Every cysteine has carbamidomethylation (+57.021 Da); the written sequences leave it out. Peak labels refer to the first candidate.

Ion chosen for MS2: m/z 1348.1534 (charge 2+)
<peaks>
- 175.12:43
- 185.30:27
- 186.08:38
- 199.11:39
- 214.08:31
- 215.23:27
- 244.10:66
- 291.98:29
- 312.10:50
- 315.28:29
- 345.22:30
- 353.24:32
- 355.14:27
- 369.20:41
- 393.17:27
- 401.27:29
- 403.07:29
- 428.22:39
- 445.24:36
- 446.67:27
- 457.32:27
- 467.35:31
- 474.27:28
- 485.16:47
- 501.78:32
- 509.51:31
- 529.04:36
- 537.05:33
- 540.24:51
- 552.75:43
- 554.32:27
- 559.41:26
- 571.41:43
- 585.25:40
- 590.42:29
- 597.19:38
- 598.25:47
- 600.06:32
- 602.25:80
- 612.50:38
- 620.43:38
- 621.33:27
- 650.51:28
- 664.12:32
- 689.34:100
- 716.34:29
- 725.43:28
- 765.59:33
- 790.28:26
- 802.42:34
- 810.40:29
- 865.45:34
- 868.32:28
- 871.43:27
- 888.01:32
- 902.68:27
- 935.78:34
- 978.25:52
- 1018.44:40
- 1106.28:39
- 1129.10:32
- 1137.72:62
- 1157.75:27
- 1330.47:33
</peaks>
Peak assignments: 474.27 y4, 602.25 y6 +GA, 689.34 y7 +S, 802.42 y8 +L, 1157.75 y11 +ELI, 716.34 b7, 457.32 y4-NH3, 428.22 b4-H2O, 485.16 b5-H2O
Likeliest peptide: TICAGNVVTGEM[Oxidation]CEELILSGADIVK, 90%
Monoisotopic mass: 2694.2914 Da; Matched intensity: 18%; Bonds covered: 6 of 24; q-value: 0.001; Measured neutral mass: 2694.292 Da; Order taken from the database: T1-V7, V8-E14, E15-I17, G20-A21, D22-K25

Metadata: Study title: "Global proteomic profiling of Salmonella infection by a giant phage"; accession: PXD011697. The specimen is from Salmonella phage SPN3US. Sample details: material: cells; medium: M9CA medium with glucose. Enzyme used for proteolysis: trypsin. Instrument | Orbitrap Fusion Lumos. Fragment tolerance: 0.5 m/z.